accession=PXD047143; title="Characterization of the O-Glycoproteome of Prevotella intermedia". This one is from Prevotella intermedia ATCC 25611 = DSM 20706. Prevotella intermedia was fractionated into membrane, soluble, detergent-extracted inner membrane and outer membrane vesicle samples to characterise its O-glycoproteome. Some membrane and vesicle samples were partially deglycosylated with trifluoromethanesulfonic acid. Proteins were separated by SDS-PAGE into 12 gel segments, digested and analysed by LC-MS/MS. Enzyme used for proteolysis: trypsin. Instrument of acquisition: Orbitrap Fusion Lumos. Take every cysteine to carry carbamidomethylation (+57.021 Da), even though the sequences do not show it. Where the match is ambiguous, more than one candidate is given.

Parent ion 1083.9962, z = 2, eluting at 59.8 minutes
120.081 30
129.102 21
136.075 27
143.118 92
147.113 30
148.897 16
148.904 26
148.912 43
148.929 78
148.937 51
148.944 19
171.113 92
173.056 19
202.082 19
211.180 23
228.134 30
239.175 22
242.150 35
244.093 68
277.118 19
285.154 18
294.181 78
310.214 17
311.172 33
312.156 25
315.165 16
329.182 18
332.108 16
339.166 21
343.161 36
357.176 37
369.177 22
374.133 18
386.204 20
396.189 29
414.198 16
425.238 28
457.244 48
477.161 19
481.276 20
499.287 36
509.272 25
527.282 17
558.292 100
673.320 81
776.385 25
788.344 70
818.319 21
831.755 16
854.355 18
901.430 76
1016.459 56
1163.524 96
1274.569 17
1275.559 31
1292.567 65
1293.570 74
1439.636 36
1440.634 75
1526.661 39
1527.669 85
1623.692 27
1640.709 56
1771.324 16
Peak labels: 147.113 [y1], 294.181 [y2], 457.244 [y3], 558.292 [y4], 673.320 [y5], 788.344 [y6], 901.430 [y7], 1016.459 [y8], 1163.524 [y9], 1292.567 [y10], 1439.636 [y11], 1526.661 [y12], 1640.709 [y13], 171.113 [b2], 242.150 [b3], 357.176 [b4], 414.198 [b5], 527.282 [b6], 129.102 [y1-H2O], 1623.692 [y13-NH3], 339.166 [b4-H2O], 396.189 [b5-H2O], 509.272 [b6-H2O], 143.118 [a2], 329.182 [a4], 386.204 [a5], 499.287 [a6], 173.056 [int DG], 202.082 [int NS], 228.134 [int LN], 244.093 [int ADG], 277.118 [int FE], 285.154 [int GLN], 315.165 [int LNS], 332.108 [int DDT], 120.081 [Imm-F], 136.075 [Imm-Y], 1293.570 [y10 13C]
Proposed peptides:
- GLADGLNSFEFDLDDTYFK: high, 99%
Formula: C99H139N21O34
Cleavages seen: 17 of 18
Stretches of unproven order: G1-L2